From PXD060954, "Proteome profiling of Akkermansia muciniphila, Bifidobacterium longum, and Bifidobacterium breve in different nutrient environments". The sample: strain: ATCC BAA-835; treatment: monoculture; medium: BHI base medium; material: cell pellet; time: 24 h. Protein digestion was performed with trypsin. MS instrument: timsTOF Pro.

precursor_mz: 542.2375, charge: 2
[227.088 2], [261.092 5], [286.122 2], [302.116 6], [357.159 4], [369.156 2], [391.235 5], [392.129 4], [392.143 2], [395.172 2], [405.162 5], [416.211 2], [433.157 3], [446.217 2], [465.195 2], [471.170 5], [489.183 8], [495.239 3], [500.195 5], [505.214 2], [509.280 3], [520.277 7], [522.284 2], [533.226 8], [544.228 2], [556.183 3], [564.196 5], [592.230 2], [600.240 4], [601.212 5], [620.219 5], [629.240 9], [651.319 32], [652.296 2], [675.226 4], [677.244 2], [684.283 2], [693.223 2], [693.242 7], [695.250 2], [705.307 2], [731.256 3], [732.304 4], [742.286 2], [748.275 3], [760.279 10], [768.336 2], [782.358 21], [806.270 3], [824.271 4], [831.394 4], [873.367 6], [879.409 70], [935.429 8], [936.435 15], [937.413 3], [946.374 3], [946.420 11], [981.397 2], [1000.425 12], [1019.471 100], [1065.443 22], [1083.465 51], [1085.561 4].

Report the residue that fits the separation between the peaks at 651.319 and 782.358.
Spacing 131.039 -> methionine (M), residue mass 131.040.

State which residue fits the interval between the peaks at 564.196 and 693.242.
A gap of 129.046 fits glutamate (E), residue mass 129.043.

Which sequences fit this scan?
M[+15.9949]GPMMEMIK
Assignment confidence: near certain

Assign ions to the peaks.
* 879.409 = y7
* 1083.465 = precursor
* 651.319 = y5
* 782.358 = y6
* 936.435 = y8
* 760.279 = b7-CH4SO
* 629.240 = b6-CH4SO
* 533.226 = precursor-H2O 2+
* 489.183 = internal PMME
* 693.242 = b6
* 520.277 = y4
* 302.116 = b3
* 873.367 = b8-CH4SO
* 405.162 = a4
* 620.219 = internal PMMEM
* 500.195 = b5-CH4SO
* 564.196 = b5
* 391.235 = y3
* 675.226 = b6-H2O
* 824.271 = b7
* 392.129 = internal MME
* 433.157 = b4
* 806.270 = b7-H2O
* 286.122 = internal GPM
* 505.214 = internal MEMI
* 369.156 = b4-CH4SO

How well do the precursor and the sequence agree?
Compared with the calculated m/z (542.2389), the error amounts to -2.6 ppm.